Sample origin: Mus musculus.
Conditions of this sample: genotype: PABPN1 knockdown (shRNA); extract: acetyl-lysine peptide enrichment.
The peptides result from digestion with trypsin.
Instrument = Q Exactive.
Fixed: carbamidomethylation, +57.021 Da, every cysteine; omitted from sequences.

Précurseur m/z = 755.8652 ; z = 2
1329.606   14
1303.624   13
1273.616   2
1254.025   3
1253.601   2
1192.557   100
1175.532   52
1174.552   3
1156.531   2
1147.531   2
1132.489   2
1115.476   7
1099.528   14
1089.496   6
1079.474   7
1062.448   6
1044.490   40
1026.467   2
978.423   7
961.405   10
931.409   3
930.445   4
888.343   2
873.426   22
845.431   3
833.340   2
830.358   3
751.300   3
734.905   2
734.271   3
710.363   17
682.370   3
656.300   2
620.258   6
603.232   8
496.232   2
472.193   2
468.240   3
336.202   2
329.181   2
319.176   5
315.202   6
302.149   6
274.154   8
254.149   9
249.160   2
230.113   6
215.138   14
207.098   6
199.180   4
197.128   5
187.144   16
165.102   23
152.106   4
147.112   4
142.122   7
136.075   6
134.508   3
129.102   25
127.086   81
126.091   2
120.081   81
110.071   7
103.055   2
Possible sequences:
- LTGAVMHYGNMK(ac)F (highly likely)
Modifications: acetylation on K12
Molecular formula: C68H103N17O18S2
Share of listed intensity explained: 41%
Bond coverage: 6 of 12
Neutral mass: 1509.716 Da
Interpreted peaks:
imm(H)	110.07
imm(F)	120.08
imm(K(ac)-NH3)	126.09
imm(Y)	136.08
a2	187.14
b2-H2O	197.13
b2	215.14
int. TGA	230.11
b3-H2O	254.15
int. TGAV	329.18
int. HYGN	472.19
a7	682.37
b7	710.36
a8	845.43
b8	873.43
b9	930.45
b10	1044.49
a11	1147.53
b11	1175.53